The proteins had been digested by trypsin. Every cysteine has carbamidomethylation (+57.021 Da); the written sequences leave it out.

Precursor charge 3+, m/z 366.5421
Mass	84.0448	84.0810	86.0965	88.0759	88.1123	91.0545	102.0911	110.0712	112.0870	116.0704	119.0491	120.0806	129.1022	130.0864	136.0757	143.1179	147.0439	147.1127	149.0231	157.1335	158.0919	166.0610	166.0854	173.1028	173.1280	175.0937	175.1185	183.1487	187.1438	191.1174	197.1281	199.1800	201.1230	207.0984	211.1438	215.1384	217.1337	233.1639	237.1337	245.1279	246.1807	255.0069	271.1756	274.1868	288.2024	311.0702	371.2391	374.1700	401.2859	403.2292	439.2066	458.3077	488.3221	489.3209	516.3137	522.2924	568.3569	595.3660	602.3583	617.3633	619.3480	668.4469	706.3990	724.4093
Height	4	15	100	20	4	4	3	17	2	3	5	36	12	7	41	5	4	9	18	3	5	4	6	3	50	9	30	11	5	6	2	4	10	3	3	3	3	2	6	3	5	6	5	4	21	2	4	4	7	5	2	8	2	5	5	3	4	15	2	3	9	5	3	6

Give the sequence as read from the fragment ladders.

Precursor m/z 366.5421, charge 3+, neutral mass 1096.604 Da.

Reading the y ions from the C-terminus, with water plus a proton (19.018) as the start:
y1 175.1185: +156.1007 = R
y2 288.2024: +113.0839 = L/I
y3 401.2859: +113.0835 = L/I
y4 458.3077: +57.0218 = G
y5 595.3660: +137.0583 = H
y6 724.4093: +129.0433 = E
The gap from the last y ion to the whole peptide (MH+) is 373.20, which corresponds to unidentified residues

Combined: [gap 373.20]EHGLLR. These steps give only the mass of each gap. L = Leu or Ile.

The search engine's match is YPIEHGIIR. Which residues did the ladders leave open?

373.20 Da is YPI, whose residues add up to 373.200.
The peptide's calculated mass is 1096.603 Da.

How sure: confident
Peak assignments:
| m/z | ion |
|---|---|
| 175.1185 | y1 |
| 288.2024 | y2 |
| 401.2859 | y3 |
| 458.3077 | y4 |
| 595.3660 | y5 |
| 724.4093 | y6 |
| 158.0919 | y1-NH3 |
| 271.1756 | y2-NH3 |
| 706.3990 | y6-H2O |
| 183.1487 | internal PI-CO |
| 211.1438 | internal PI |
| 84.0448 | imm E-H2O |
| 86.0965 | imm L/I |
| 110.0712 | imm H |
| 112.0870 | imm R-NH3 |
| 136.0757 | imm Y |